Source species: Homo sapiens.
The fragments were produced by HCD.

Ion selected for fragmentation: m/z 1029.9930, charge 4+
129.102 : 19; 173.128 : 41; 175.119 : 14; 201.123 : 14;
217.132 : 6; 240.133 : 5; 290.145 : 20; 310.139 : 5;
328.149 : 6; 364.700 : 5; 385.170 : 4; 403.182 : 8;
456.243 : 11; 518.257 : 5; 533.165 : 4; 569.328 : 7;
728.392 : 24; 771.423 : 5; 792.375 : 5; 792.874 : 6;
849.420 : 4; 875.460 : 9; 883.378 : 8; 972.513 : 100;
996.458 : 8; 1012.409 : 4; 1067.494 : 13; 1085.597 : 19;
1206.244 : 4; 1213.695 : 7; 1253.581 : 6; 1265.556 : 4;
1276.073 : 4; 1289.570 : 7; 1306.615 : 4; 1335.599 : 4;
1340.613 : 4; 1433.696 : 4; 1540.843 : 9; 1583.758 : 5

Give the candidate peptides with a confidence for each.
- SIDSVEDHLAWSKDINAYNC(+57.02)EEPTEKLPFPIIDDR - 0.99

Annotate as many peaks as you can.
173.128 a2; 175.119 y1; 201.123 b2; 290.145 y2; 310.139 internal-EPT-H2O; 328.149 internal-EPT; 364.700 y6++; 385.170 b4-H2O; 403.182 b4; 456.243 internal-PTEK; 518.257 y4; 533.165 internal-NC(+57.02)EE; 569.328 internal-PTEKL; 728.392 y6; 792.375 b14++; 792.874 b14++ 13C; 875.460 y7; 883.378 b8; 972.513 y8; 996.458 b9; 1067.494 b10; 1085.597 y9; 1213.695 y10; 1253.581 b11; 1340.613 b12; 1540.843 y13

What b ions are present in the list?
b2, b4, b8, b9, b10, b11, b12 and b14.

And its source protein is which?
Peroxiredoxin-6 (PRDX6, P30041), residues 72 to 106.